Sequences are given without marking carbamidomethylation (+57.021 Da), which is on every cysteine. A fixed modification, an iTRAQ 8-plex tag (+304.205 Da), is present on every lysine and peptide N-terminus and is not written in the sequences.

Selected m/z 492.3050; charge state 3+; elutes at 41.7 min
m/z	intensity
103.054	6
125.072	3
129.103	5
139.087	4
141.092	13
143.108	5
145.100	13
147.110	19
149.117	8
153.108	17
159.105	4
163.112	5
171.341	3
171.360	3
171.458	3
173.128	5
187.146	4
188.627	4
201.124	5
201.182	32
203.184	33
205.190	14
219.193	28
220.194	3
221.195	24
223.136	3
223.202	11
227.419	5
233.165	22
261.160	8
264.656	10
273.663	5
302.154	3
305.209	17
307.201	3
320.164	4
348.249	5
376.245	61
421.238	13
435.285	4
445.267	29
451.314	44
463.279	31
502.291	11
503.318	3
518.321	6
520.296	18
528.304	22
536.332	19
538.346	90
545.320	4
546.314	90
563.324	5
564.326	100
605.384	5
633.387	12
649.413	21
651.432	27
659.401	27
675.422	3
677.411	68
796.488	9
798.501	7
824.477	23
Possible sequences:
1. ASTIFLSK	0.99
Modified residues: only the fixed ones | Calculated mass: 1473.9016 Da | Bond coverage: 7 of 7 | Neutral mass: 1473.893 Da
Fragment matches:
- 173.13: int LS-CO
- 201.12: int LS
- 261.16: y2-NH3^2
- 305.21: whole tag
- 348.25: a1
- 376.25: b1
- 435.29: a2
- 445.27: b2-H2O
- 451.31: y1
- 463.28: b2
- 536.33: a3
- 538.35: y2
- 546.31: b3-H2O
- 564.33: b3
- 649.41: a4
- 651.43: y3
- 659.40: b4-H2O
- 677.41: b4
- 798.50: y4
- 824.48: b5

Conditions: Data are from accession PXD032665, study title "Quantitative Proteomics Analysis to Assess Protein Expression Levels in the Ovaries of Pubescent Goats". Sampled organism(s): Capra hircus. Recorded for this sample: strain: Anhui white goat; material: ovary; itraq mix: prepubertal and pubertal ovaries. Cleaved with trypsin. Instrument | Q Exactive HF.